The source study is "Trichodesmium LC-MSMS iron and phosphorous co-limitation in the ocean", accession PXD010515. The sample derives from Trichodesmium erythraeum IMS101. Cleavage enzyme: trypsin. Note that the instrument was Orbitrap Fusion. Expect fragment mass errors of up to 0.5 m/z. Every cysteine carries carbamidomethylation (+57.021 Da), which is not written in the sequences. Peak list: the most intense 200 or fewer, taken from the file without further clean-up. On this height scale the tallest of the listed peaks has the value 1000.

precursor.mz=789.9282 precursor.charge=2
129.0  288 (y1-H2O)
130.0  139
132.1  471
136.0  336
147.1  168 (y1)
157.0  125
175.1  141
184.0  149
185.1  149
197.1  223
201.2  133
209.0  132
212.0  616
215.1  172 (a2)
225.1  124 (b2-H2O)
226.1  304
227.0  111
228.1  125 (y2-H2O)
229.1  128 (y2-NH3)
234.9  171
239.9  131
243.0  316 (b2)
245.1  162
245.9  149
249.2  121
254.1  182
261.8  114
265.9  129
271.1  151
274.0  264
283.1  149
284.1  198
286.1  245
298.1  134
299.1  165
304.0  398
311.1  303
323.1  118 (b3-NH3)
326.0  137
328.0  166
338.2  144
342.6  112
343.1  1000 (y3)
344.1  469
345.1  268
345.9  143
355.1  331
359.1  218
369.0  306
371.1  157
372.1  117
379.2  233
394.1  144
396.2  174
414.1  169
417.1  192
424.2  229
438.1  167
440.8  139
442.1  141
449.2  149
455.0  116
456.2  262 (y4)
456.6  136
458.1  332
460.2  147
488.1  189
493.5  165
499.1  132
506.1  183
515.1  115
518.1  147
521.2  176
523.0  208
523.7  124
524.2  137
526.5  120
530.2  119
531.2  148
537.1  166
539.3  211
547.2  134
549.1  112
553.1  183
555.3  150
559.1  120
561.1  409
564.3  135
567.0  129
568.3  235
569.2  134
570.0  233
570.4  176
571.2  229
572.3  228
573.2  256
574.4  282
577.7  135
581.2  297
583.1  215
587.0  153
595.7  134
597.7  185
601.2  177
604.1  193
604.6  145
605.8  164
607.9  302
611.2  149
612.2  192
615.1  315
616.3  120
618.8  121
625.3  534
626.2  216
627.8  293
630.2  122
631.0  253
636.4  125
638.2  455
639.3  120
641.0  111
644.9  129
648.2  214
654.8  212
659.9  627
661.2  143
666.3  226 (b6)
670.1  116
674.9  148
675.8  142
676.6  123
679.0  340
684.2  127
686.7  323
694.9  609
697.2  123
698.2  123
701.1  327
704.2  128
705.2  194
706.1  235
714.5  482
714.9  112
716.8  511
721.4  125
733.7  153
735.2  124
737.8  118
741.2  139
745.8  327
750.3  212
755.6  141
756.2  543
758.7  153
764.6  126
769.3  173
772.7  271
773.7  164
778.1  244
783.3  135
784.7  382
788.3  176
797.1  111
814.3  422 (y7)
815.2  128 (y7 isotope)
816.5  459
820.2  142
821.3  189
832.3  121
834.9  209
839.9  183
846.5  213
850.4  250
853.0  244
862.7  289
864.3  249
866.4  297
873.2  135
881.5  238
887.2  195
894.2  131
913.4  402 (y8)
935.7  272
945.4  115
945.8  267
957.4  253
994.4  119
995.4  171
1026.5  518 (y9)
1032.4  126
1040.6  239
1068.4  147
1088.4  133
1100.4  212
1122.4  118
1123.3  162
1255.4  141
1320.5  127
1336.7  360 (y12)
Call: NQPNVLVDENIPVK, 99%
Molecular formula: C69H115N19O23 | Calculated monoisotopic mass: 1577.8413 Da | Mass error: +0.3 ppm | Backbone bonds with an ion: 7 of 13 | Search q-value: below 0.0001 | Residues whose order the peaks leave open: N1-Q2, P3-V5, D8-N10, P12-V13